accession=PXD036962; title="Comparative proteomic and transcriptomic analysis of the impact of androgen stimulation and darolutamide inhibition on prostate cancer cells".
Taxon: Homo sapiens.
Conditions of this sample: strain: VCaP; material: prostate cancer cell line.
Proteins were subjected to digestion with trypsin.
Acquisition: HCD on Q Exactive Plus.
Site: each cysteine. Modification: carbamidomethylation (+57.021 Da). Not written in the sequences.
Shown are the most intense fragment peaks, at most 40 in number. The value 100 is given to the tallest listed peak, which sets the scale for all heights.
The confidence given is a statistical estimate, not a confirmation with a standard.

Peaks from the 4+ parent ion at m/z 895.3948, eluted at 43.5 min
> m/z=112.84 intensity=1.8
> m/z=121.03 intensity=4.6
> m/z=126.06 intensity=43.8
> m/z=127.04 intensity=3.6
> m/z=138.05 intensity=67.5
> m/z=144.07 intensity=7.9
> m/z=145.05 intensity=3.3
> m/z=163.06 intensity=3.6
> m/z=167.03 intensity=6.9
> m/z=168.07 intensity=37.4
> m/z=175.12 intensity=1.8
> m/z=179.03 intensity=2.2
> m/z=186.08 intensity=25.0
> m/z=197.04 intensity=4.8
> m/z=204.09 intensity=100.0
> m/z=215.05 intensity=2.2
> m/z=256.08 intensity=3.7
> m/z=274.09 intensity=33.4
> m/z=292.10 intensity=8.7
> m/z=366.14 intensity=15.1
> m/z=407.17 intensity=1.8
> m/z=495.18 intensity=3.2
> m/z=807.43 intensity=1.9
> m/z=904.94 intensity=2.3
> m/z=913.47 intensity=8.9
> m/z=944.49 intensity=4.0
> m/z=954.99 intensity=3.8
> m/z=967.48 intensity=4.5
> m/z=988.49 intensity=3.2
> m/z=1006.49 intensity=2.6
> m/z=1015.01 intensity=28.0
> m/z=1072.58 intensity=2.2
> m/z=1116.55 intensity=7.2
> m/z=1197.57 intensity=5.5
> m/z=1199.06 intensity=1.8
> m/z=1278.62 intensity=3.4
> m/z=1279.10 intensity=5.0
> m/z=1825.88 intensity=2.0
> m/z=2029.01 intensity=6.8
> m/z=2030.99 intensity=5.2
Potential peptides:
1) FLN(HexNAc4Hex4NeuAc1)ESYKHEQVYIR as its M+1 isotope: 90%
Modifications: an N-glycan of composition HexNAc4Hex4NeuAc1 on N3 | Calculated mass: 3576.5401 Da | Backbone bonds with an ion: 4 of 13 | Organism: Homo sapiens | Precursor neutral mass: 3577.550 Da (M+1 peak) | Order not fixed by the main ion series: F1-Y6, E9-I13
Explained peaks: 204.09: HexNAc oxonium, 138.05: HexNAc fragment oxonium, 168.07: HexNAc-2H2O oxonium, 274.09: NeuAc-H2O oxonium, 1015.01: Y1(2+), 186.08: HexNAc-H2O oxonium, 366.14: HexHexNAc oxonium, 913.47: Y0(2+), 292.10: NeuAc oxonium, 144.07: HexNAc fragment oxonium, 1116.55: Y2(2+), 2029.01: Y1, 1197.57: Y3(2+), 944.49: y7, 1278.62: Y4(2+), 1072.58: y8, 807.43: y6, 175.12: y1